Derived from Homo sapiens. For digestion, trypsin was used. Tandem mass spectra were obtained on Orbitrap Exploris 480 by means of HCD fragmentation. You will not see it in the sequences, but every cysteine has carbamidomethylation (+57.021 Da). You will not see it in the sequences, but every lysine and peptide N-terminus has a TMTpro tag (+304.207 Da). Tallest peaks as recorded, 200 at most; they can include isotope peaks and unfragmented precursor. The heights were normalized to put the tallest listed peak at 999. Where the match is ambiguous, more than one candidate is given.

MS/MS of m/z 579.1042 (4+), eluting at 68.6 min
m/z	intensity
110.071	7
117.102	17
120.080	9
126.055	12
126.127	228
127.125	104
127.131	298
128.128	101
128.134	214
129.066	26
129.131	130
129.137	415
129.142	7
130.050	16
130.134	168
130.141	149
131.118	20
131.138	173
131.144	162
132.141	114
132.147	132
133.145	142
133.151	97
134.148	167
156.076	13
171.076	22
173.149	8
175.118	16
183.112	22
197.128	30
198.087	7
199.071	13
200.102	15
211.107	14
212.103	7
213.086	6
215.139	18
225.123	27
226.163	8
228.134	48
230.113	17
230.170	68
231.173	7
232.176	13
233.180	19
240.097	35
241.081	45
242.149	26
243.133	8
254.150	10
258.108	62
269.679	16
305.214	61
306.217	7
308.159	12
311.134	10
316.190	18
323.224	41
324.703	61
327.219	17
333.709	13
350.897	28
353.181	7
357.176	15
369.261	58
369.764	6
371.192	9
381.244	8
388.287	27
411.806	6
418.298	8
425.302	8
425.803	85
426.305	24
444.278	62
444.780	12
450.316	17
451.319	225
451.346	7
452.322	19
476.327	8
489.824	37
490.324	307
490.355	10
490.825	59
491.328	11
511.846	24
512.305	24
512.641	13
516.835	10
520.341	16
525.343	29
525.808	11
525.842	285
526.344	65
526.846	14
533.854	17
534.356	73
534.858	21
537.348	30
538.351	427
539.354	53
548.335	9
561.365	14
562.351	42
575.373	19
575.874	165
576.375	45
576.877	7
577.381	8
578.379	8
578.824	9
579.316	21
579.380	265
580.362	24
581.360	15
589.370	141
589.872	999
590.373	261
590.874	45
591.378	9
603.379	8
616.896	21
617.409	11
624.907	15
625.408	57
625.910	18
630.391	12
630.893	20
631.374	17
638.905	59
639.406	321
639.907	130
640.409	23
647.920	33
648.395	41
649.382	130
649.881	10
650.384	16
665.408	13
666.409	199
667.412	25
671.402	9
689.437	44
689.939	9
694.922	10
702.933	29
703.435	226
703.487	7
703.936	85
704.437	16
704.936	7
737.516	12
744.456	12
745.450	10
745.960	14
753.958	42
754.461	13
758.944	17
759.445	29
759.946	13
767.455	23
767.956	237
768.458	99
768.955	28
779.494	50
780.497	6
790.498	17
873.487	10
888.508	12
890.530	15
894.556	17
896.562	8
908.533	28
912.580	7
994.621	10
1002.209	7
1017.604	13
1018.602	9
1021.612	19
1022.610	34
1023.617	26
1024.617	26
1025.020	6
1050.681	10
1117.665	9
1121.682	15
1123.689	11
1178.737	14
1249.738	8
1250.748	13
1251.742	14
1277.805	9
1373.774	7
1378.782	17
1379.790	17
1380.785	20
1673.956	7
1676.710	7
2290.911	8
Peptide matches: {"KLEAQVQELQSK": "99%"}
Elemental formula: C84[13C]21H180N20[15N]6O30
Calculated monoisotopic mass: 2312.3885 Da
Explained intensity: 75%
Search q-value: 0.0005
Observed mass: 2312.388 Da
What each peak is:
m/z 589.872: b5(2+)
m/z 538.351: y2
m/z 129.137: tag reporter
m/z 639.406: b6(2+)
m/z 490.324: b3(2+)
m/z 127.131: tag reporter
m/z 525.842: b4(2+)
m/z 590.373: b5(2+) M+1
m/z 767.956: b8(2+)
m/z 126.127: tag reporter
m/z 703.435: b7(2+)
m/z 451.319: y1
m/z 128.134: tag reporter
m/z 666.409: y3
m/z 131.138: tag reporter
m/z 130.134: tag reporter
m/z 134.148: tag reporter
m/z 131.144: tag reporter
m/z 130.141: tag reporter
m/z 133.145: tag reporter
m/z 132.147: tag reporter
m/z 129.131: tag reporter
m/z 649.382: y3-17
m/z 639.907: b6(2+) M+1
m/z 132.141: tag reporter
m/z 127.125: tag reporter
m/z 128.128: tag reporter
m/z 768.458: b8(2+) M+1
m/z 133.151: tag reporter
m/z 425.803: b2(2+)
m/z 703.936: b7(2+) M+1
m/z 526.344: b4(2+) M+1
m/z 258.108: int QE
m/z 324.703: y3-18(2+)
m/z 305.214: cleaved tag
m/z 490.825: b3(2+) M+1
m/z 369.261: b1(2+)
m/z 539.354: y2 M+1
m/z 779.494: y4
m/z 228.134: int QV
m/z 590.874: b5(2+) M+2
m/z 648.395: y3-18
m/z 240.097: int QE-18
m/z 759.445: b8-17(2+)
m/z 768.955: b8(2+) M+2
m/z 908.533: y5
m/z 225.123: int LE-18
m/z 242.149: int LQ
m/z 667.412: y3 M+1
m/z 426.305: b2(2+) M+1
m/z 640.409: b6(2+) M+2
m/z 630.893: b6-17(2+)
m/z 452.322: y1 M+1
m/z 215.139: int LE-28
m/z 230.113: int QE-28
m/z 758.944: b8-18(2+)
m/z 650.384: y3-17 M+1
m/z 520.341: y2-18
m/z 704.437: b7(2+) M+2
m/z 269.679: y2(2+)
m/z 890.530: y5-18
m/z 200.102: int AQ
m/z 357.176: int VQE
m/z 1178.737: b5
m/z 526.846: b4(2+) M+2
m/z 759.946: b8-17(2+) M+1
m/z 333.709: y3(2+)
m/z 737.516: b1
m/z 491.328: b3(2+) M+2
m/z 694.922: b7-17(2+)
m/z 1050.681: b4
m/z 516.835: b4-18(2+)
m/z 371.192: int QEL
m/z 1277.805: b6
m/z 591.378: b5(2+) M+3
m/z 381.244: y4-18(2+)
m/z 226.163: y1(2+)
m/z 243.133: int LE
m/z 306.217: cleaved tag M+1
m/z 704.936: b7(2+) M+3
m/z 129.142: tag reporter
m/z 353.181: int QEL-18
m/z 369.764: b1(2+) M+1
m/z 780.497: y4 M+1